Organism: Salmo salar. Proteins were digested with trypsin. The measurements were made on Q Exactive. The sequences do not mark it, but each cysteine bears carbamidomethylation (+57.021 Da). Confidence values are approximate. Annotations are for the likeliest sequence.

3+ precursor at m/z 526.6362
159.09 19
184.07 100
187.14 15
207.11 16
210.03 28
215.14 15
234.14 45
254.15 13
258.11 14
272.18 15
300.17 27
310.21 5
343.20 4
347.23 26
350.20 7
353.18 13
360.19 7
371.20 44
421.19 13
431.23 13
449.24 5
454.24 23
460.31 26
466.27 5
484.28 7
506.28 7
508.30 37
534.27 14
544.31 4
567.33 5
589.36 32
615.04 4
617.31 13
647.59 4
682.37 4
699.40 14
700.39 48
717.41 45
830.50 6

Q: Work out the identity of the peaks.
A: 234.14 = y2 +SK; 347.23 = y3 +L; 460.31 = y4 +L; 589.36 = y5 +E; 717.41 = y6 +Q; 830.50 = y7 +I; 466.27 = y8^2 +T; 300.17 = b2 +LW; 371.20 = b3 +A; 534.27 = b4 +Y; 699.40 = y6-18; 700.39 = y6-17; 350.20 = y6-18^2; 272.18 = a2; 506.28 = a4; 187.14 = int. LT-28; 215.14 = int. LT; 258.11 = int. QE; 343.20 = int. TIQ; 421.19 = int. WAY; 449.24 = int. AYLT; 159.09 = imm W

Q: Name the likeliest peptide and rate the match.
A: LWAYLTIQELLSK
Probability correct: 99%

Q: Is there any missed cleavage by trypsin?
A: None present.

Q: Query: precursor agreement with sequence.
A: Taking 526.6361 as the calculated m/z, the error equals +0.2 ppm.